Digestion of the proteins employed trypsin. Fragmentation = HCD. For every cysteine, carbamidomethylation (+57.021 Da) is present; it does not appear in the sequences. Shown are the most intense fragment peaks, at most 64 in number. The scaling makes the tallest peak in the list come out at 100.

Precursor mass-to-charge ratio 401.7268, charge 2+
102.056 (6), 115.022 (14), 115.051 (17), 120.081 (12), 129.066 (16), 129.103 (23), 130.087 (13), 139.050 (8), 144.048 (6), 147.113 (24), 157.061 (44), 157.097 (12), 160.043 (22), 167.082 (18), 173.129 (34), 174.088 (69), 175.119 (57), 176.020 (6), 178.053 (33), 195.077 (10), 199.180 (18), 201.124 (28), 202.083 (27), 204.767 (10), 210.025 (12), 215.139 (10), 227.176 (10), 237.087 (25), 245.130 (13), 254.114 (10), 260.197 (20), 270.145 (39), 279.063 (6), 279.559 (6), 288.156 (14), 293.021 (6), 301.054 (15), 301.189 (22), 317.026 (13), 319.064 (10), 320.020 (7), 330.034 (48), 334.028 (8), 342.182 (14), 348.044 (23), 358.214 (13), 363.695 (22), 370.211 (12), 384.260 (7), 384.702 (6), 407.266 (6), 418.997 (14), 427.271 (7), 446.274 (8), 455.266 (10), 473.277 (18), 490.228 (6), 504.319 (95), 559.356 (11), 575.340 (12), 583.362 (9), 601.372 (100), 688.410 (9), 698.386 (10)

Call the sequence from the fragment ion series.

The neutral mass of the precursor (m/z 401.7268, 2+) is 801.439 Da.

Take water plus a proton (19.018) as the start and read the y series from the C-terminus:
y1 147.113: +128.095 = K
y2 260.197: +113.084 = L/I
y3 407.266: +147.069 = F
y4 504.319: +97.053 = P
y5 601.372: +97.053 = P
y6 688.410: +87.038 = S
From the last y ion up to MH+: 114.04 = N

Match = NSPPFLK, mass (calc.) = 801.438 Da. Note that the steps do not separate L from I.

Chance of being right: 0.99
Fragment assignments: imm F = 120.081; y1-H2O = 129.103; y1-NH3 = 130.087; y1 = 147.113; a2 = 174.088; b2 = 202.083; y2 = 260.197; y5++ = 301.189; PPF internal = 342.182; PFL internal = 358.214; y3 = 407.266; PPFL internal = 455.266; y4 = 504.319; y5 = 601.372; y6 = 688.410